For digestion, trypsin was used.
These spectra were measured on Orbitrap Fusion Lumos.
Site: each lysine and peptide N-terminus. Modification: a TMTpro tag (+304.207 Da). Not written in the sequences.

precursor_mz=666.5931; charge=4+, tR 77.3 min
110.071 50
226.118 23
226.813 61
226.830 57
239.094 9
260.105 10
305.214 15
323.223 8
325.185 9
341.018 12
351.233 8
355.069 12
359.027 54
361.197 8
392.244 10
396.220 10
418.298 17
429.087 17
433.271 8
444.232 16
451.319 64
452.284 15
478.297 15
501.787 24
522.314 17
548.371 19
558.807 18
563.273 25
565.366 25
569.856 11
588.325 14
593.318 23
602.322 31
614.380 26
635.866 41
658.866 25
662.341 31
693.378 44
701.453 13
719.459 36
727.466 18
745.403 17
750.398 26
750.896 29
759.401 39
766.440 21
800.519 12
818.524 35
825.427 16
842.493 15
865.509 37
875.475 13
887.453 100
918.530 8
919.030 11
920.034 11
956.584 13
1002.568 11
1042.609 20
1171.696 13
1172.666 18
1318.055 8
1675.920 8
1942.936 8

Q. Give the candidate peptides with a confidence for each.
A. AGLGYVHNSLSNMQPQVAMWR (0.99)

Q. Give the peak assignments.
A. imm H at 110.071, tag ion at 305.214, int. PQV at 325.185, y(2) at 361.197, int. PQVA at 396.220, b(2) at 433.271, y(7)^2+ at 444.232, b(7)^2+ at 501.787, b(8)^2+ at 558.807, y(4) at 563.273, b(9)-18^2+ at 593.318, b(9)^2+ at 602.322, b(10)^2+ at 658.866, y(5) at 662.341, b(11)-18^2+ at 693.378, b(12)-18^2+ at 750.398, b(12)-17^2+ at 750.896, b(12)^2+ at 759.401, b(5) at 766.440, b(6) at 865.509, y(7) at 887.453, b(7) at 1002.568
Another precursor seems to contribute: SLITVHSLDLYK (3+), giving y(1) at 451.319, y(2) at 614.380, b(4) at 719.459, y(3) at 727.466, b(5) at 818.524, y(4) at 842.493, y(6) at 1042.609